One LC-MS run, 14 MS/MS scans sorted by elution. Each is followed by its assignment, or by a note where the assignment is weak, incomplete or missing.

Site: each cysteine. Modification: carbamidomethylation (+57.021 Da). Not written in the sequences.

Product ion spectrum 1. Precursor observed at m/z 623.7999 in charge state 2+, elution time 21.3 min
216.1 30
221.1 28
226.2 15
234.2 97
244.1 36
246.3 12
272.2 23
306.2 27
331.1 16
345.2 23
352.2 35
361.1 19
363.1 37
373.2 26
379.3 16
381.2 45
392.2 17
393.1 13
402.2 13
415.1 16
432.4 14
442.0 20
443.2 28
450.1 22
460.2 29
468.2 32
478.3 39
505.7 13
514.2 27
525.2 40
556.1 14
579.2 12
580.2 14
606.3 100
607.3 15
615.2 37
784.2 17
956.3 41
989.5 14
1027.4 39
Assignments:
272.2  y2-NH3
345.2  a3
373.2  b3
402.2  y3
514.2  y4-NH3
615.2  precursor-H2O^2
989.5  y8
Top candidate: KEDVEDELNR (0.90)
Taxon: Bacillus subtilis

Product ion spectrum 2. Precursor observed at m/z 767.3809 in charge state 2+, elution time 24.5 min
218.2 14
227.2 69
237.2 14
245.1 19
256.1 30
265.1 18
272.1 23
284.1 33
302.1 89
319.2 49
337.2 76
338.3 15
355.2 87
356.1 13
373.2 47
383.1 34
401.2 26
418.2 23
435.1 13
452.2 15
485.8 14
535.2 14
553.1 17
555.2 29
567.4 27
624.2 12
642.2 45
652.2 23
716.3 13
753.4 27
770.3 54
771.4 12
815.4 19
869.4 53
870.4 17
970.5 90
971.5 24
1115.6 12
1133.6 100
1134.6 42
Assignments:
218.2  y2
245.1  b2
284.1  b3-H2O
302.1  b3
319.2  y3
383.1  b4-H2O
401.2  b4
418.2  y4
485.8  y9^2
555.2  y5
567.4  y10^2
624.2  y6-H2O
642.2  y6
753.4  y7-NH3
770.3  y7
771.4  y7 13C
869.4  y8
870.4  y8 13C
970.5  y9
971.5  y9 13C
1115.6  y10-H2O
1133.6  y10
1134.6  y10 13C
Top candidate: EDGVYTVQSHVTAK (0.99)
Taxon: Bacillus subtilis

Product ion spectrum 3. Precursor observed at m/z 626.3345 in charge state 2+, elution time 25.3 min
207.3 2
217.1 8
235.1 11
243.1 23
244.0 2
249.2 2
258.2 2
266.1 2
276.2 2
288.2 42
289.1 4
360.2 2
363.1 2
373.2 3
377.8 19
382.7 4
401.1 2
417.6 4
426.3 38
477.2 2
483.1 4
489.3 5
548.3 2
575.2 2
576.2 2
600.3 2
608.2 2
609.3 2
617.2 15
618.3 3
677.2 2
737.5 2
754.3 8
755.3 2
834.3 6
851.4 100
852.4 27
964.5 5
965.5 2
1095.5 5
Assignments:
276.2  y2
288.2  b3
373.2  a4
377.8  y6^2
401.1  b4
426.3  y7^2
489.3  y4
754.3  y6
755.3  y6 13C
834.3  y7-NH3
851.4  y7
852.4  y7 13C
964.5  y8
965.5  y8 13C
1095.5  y9
Top candidate: GVMIPHQNVTR (0.99)
Taxon: Bacillus subtilis

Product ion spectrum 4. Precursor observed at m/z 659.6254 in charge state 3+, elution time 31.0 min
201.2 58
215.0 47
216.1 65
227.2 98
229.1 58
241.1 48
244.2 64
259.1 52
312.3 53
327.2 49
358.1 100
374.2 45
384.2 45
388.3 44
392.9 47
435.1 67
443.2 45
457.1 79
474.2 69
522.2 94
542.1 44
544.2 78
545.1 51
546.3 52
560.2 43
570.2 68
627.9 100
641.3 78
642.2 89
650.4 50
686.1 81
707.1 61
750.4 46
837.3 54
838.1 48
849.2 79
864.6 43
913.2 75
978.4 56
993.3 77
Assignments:
474.2  y4
544.2  b4
707.1  b5
750.4  y6
913.2  y7
993.3  b8
Top candidate: RCLNYGNDAYEM(ox)ALDR (0.90)
Taxon: Bacillus subtilis

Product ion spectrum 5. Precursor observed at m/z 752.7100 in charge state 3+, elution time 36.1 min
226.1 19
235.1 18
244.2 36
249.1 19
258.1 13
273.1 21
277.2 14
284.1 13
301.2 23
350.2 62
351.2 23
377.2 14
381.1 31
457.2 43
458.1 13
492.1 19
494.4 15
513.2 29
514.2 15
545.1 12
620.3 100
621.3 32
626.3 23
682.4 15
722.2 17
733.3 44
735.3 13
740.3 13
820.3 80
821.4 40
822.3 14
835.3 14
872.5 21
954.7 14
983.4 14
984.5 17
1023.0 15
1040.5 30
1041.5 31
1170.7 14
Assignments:
226.1  y2-H2O
244.2  y2
350.2  b3
457.2  y4
458.1  y4 13C
513.2  b4
620.3  y5
621.3  y5 13C
626.3  b5
733.3  y6
820.3  y7
821.4  y7 13C
872.5  y15^2 or b7
983.4  y8 or b8-NH3
1040.5  y9
Top candidate: IVHYLMDQSEGYSIYGRPK (0.99)
Taxon: Bacillus subtilis

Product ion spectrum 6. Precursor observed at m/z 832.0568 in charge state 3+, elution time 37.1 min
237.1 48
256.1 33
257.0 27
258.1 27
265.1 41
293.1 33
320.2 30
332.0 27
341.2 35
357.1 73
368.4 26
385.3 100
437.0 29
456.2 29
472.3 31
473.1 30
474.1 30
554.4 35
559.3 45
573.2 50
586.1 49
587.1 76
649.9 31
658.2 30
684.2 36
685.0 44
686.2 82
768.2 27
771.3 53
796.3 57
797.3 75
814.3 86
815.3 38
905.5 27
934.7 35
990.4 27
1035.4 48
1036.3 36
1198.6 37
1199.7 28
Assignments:
357.1  b3-H2O
385.3  y3
684.2  y6
771.3  y7
905.5  y16-H2O^2 or b15^2
934.7  y8
1035.4  y9
1036.3  y9 13C
1198.6  y10
1199.7  y10 13C
Top candidate: WSTYEQIDDSAYTYSNGKPIR (0.90)
Taxon: Bacillus subtilis

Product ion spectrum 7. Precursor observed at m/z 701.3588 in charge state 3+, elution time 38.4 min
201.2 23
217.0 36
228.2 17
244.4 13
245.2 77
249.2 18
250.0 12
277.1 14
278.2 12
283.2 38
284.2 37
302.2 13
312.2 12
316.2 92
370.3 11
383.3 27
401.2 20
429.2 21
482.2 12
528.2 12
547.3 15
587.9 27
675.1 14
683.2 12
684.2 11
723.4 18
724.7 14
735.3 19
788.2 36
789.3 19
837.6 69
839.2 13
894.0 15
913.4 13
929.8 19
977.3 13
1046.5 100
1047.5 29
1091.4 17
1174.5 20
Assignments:
217.0  a2
245.2  b2
316.2  b3
401.2  a4
429.2  b4
528.2  b5
587.9  y11^2
723.4  y14^2
735.3  y7
788.2  y15^2
837.6  y16^2
894.0  y17^2
929.8  y18^2
1046.5  y10
1047.5  y10 13C
1174.5  y11
Top candidate: DEAIVEATVKPVDASSLSDR (0.90)
Taxon: Bacillus subtilis

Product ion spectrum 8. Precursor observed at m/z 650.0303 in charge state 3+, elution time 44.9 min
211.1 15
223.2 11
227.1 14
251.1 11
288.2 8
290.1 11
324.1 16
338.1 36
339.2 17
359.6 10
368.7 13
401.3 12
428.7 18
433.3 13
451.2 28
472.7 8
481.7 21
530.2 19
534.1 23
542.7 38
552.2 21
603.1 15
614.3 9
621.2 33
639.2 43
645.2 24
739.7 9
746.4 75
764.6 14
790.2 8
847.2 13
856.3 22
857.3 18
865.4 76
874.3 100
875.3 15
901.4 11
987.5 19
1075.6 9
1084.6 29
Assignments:
223.2  a2
251.1  b2
290.1  b3-H2O
614.3  y5
764.6  y14^2
901.4  y8
Top candidate: YSGITLINNAGMVTPIKR (0.60)

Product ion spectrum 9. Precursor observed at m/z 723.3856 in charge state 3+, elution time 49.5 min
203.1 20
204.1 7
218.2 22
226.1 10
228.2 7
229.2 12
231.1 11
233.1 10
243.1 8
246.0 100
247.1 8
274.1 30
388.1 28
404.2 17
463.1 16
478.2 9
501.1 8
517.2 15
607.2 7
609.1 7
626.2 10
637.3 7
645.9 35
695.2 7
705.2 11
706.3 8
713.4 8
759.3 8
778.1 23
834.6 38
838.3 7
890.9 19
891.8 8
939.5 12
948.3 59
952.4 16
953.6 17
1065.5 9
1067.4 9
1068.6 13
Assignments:
218.2  y2
246.0  a2
274.1  b2
388.1  b3
404.2  y4
501.1  b4
517.2  y5
713.4  y13^2
759.3  y7
778.1  y14^2
834.6  y15^2
890.9  y16^2
948.3  y17^2
Top candidate: CLNLLERPDQGLIEIGEAK (0.99)
Taxon: Bacillus subtilis

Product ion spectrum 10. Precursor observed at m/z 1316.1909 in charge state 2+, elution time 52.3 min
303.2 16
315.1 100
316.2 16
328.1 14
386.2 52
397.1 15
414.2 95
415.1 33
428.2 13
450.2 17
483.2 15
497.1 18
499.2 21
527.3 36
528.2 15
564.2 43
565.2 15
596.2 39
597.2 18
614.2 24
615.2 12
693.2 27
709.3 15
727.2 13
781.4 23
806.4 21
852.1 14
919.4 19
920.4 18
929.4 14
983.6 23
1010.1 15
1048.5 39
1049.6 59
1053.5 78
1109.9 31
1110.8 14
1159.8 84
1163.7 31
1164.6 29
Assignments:
303.2  y2
315.1  b3
397.1  b4-NH3
414.2  b4
415.1  b4 13C
450.2  y3
499.2  a5
527.3  b5
528.2  b5 13C
564.2  y4
565.2  y4 13C
596.2  b6-H2O
614.2  b6
615.2  b6 13C
693.2  y5
709.3  b7-H2O
727.2  b7
806.4  y6
852.1  y14^2
919.4  y7
929.4  b9
1048.5  y8
1053.5  y18^2
1109.9  y19^2
1163.7  y9
1164.6  y9 13C
Top candidate: AQDVISLSDSNPKLDELLENFKR (0.99)
Taxon: Bacillus subtilis

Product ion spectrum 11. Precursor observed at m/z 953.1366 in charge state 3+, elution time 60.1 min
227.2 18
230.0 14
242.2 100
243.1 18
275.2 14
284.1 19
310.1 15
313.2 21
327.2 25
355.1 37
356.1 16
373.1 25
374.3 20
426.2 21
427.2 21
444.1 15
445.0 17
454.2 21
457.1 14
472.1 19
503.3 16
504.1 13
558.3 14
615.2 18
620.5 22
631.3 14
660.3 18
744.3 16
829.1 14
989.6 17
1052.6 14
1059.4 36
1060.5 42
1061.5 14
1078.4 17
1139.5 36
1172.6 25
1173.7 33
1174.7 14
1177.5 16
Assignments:
242.2  b3
275.2  y2
327.2  a4
355.1  b4
426.2  b5
503.3  y4-H2O
1052.6  y9
1139.5  y10
Top candidate: GIAIASGNDASVAMAEFISGSEEEFVKK (0.90)
Taxon: Bacillus subtilis

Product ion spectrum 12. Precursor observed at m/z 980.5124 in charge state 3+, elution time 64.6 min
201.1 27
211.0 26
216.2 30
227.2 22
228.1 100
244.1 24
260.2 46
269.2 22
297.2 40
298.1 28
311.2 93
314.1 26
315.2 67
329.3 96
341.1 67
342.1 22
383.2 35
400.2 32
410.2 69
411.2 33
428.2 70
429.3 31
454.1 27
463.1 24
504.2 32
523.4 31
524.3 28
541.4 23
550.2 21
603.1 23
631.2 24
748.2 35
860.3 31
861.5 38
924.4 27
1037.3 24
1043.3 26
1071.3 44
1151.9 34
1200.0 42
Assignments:
211.0  b2-NH3
228.1  b2
260.2  y2
311.2  b3-H2O
329.3  b3
410.2  b4-H2O
428.2  b4
504.2  y4
523.4  b5-H2O
541.4  b5
603.1  y5
860.3  y8
1151.9  y22^2
1200.0  y23^2
Top candidate: INTVLPSMFSVVILHAANGDGEAVEDLK (0.90)
Taxon: Bacillus subtilis

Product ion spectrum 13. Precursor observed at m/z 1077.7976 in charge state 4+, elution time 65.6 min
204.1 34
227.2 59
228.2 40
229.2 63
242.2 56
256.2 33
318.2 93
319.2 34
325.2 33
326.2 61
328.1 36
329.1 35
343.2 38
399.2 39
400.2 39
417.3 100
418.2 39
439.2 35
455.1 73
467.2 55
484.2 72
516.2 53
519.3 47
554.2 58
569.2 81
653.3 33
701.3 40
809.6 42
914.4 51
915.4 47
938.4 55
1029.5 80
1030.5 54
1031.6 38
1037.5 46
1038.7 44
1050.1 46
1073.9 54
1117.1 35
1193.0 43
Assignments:
242.2  b2
343.2  b3
701.3  y6
809.6  b14^2
1117.1  y19^2
Top candidate: LKTDYIDLYQLHGGTIEDNIDETIEAFEELKQEGVIR (0.60)

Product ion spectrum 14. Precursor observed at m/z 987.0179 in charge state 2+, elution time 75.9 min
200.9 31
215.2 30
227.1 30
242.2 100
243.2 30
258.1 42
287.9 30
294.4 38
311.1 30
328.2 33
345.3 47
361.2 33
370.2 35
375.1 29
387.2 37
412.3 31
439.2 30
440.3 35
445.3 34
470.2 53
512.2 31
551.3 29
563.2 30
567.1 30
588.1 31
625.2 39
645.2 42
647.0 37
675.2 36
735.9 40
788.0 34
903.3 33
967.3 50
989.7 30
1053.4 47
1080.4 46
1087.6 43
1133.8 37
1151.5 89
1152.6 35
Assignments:
242.2  b3
563.2  b6
567.1  y10-H2O^2
625.2  y5
967.3  y8
1080.4  y9
1151.5  y10
1152.6  y10 13C
Top candidate: GLAFSSGMAAIQTIM(ox)ALFK (0.90)
Taxon: Bacillus subtilis

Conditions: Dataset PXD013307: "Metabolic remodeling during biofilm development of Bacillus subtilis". Taxonomy: Bacillus subtilis subsp. subtilis NCIB 3610 = ATCC 6051 = DSM 10. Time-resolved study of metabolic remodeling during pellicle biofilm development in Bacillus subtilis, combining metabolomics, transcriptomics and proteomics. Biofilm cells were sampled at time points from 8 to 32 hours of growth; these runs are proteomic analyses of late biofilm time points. Recorded for this sample: strain: NCIB 3610; material: pellicle biofilm cells; time: 32 h. For digestion, trypsin was used. How were the ions fragmented? By HCD. Expect fragment mass errors of up to 0.5 m/z.